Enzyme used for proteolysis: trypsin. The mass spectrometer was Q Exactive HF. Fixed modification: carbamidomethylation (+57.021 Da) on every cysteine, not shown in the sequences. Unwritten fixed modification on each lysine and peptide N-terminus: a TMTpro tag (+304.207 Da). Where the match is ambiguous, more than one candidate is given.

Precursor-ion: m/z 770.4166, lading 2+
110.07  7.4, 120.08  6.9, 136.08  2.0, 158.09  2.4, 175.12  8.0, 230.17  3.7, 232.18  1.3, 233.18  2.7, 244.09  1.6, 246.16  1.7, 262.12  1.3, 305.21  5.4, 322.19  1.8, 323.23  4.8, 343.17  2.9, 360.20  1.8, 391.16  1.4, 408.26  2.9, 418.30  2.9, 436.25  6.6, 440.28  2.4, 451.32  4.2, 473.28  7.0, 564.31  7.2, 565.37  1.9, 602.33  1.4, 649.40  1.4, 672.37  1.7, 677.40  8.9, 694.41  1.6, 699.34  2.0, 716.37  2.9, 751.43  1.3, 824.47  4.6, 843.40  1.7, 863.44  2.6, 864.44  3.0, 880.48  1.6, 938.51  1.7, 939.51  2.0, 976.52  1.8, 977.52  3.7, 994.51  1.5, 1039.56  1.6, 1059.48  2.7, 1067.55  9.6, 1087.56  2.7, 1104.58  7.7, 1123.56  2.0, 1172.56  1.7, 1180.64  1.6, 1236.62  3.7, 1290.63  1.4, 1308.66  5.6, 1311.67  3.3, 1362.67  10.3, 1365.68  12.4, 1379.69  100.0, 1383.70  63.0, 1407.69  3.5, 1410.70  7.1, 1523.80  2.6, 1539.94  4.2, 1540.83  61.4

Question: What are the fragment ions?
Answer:
120.08,imm. F
158.09,y1-NH3
175.12,y1
246.16,y2
305.21,intact tag
343.17,y3-NH3
360.20,y3
391.16,internal-FNE
408.26,a1
436.25,b1
473.28,y4
564.31,b2
602.33,y5
649.40,a3
677.40,b3
699.34,y6-NH3
716.37,y6
824.47,b4
863.44,y7
938.51,b5
939.51,b5 isotope
976.52,y8
1039.56,a6
1067.55,b6
1087.56,y9-NH3
1104.58,y9
1180.64,b7

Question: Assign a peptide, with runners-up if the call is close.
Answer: MQLFNEINAR
Chance of being right: 0.99
Other contenders: none found

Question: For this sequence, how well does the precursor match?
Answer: theoretical_mz=770.4173; error=-0.9 ppm.

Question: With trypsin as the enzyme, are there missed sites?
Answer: None present.

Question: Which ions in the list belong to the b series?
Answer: b1, b2, b3, b4, b5, b6 and b7.

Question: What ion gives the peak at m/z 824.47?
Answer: Assignment for m/z 824.47: b4, i.e. the first 4 residues (MQLF), charge 1+.